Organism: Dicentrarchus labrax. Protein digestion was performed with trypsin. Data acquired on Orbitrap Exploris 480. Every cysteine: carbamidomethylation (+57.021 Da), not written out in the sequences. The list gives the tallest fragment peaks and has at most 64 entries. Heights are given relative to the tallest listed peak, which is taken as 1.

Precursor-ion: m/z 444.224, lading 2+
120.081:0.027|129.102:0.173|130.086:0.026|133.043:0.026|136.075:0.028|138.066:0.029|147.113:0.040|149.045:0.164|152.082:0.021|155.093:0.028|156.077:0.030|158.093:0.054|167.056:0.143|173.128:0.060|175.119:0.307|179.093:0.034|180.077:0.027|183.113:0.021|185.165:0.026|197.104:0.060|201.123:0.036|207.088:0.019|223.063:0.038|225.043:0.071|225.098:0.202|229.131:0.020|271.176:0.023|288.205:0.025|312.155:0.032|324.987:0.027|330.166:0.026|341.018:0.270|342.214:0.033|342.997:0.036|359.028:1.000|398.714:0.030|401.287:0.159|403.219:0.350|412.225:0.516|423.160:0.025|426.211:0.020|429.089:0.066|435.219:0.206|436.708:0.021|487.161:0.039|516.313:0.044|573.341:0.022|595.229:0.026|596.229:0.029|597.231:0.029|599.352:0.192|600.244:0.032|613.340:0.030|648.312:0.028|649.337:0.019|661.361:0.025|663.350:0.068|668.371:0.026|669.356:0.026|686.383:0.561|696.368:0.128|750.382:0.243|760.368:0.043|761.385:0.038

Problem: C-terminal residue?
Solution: Arginine (R).

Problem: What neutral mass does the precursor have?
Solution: Subtract 1.00728 from the m/z and multiply the result by 2: 886.433 Da.

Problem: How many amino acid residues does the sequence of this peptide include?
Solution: Its length is 7 residues.

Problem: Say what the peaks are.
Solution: 175.12 = y1, 288.21 = y2, 401.29 = y3, 516.31 = y4, 663.35 = y5, 750.38 = y6, 225.10 = b2, 487.16 = b4, 600.24 = b5, 158.09 = y1-NH3, 271.18 = y2-NH3, 599.35 = y5-CH4SO, 686.38 = y6-CH4SO, 207.09 = b2-H2O, 423.16 = b4-CH4SO, 197.10 = a2, 412.23 = prec-CH4SO++, 435.22 = prec-H2O++

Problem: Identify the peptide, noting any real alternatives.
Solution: HSM(+15.99)DLLR [0.99]

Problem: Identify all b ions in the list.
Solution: b2, b4 and b5.

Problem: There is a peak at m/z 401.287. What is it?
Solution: The ion y3 accounts for m/z 401.287: the last 3 residues (LLR), charge 1+.